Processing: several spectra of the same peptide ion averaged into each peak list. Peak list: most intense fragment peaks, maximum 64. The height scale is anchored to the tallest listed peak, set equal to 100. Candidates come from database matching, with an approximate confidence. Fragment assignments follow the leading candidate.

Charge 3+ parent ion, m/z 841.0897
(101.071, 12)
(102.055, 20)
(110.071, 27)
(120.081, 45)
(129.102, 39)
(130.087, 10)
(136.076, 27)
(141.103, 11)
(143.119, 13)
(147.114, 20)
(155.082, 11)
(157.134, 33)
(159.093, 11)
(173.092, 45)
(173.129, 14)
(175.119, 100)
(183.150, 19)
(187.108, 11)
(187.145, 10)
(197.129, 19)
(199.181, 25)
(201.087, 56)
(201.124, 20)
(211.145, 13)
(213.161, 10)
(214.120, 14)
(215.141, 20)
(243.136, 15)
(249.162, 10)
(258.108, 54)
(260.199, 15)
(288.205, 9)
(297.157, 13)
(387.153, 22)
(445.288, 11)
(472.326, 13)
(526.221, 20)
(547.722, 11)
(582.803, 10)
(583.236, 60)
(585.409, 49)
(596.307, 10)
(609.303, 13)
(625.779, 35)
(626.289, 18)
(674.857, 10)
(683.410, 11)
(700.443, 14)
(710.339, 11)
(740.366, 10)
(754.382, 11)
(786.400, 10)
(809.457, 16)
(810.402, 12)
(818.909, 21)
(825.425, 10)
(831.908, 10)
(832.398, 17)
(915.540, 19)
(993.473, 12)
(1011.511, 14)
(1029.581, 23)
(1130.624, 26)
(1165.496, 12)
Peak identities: 175.119: y1 | 201.087: b2 | 258.108: b3 | 585.409: y5 | 173.092: a2 | 1130.624: y10 | 1029.581: y9 | 387.153: b4 | 102.055: imm E | 915.540: y8 | 832.398: y15-17(2+) | 1011.511: y18(2+) | 700.443: y6 | 472.326: y4 | 1165.496: b11 | 101.071: imm Q | 683.410: y6-17 | 831.908: y15-18(2+) | 288.205: y2
Interpretation: AEGEILLDGDNILTNSQDIALLR with a potassium ion in place of a proton (+37.956 Da); the site is not settled
Estimated confidence: very high
Alternative assignments: none close
From protein: Phosphate import ATP-binding protein PstB (pstB, P0AAH0)
Protein positions: 68-90
Organism: Escherichia coli

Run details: Species: Escherichia coli. Method used for fragmentation: HCD.